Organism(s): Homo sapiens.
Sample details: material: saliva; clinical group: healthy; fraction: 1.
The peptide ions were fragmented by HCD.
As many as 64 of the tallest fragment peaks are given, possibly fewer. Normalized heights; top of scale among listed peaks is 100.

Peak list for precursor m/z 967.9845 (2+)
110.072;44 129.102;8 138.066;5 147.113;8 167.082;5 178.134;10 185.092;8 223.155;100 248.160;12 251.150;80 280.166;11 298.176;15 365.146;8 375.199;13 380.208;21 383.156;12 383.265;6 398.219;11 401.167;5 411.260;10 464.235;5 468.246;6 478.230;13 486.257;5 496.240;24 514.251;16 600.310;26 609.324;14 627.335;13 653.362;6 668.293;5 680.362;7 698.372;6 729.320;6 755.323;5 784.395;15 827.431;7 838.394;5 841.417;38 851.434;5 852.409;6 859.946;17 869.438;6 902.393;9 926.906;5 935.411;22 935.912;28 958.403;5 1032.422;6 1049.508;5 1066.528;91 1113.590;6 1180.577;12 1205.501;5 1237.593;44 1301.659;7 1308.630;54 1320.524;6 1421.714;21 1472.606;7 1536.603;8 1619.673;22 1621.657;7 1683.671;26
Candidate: ESPSLIAGNPQGPSPQGGNK (0.99)
PTMs: none
Elemental formula: C81H131N25O30
Matched intensity: 50%
Observed mass: 1933.954 Da
Residues the ladder does not order: E1-S2, P3-S4, P10-Q11, P13-S14, P15-Q16, G17-N19
Ion assignments: y1-H2O (129.102), y1 (147.113), internal SP-H2O (167.082), internal SP (185.092), internal PSL-H2O (280.166), internal PSL (298.176), y4 (375.199), b4-H2O (383.156), b4 (401.167), internal PSLI (411.260), a5 (486.257), b5-H2O (496.240), b5 (514.251), y6 (600.310), b6-H2O (609.324), b6 (627.335), b7-H2O (680.362), b7 (698.372), y8 (784.395), y9 (841.417), b9-H2O (851.434), b9-NH3 (852.409), y18++ (859.946), b9 (869.438), y11-NH3 (1049.508), y11 (1066.528), y12 (1180.577), y13 (1237.593), y14 (1308.630), y15 (1421.714)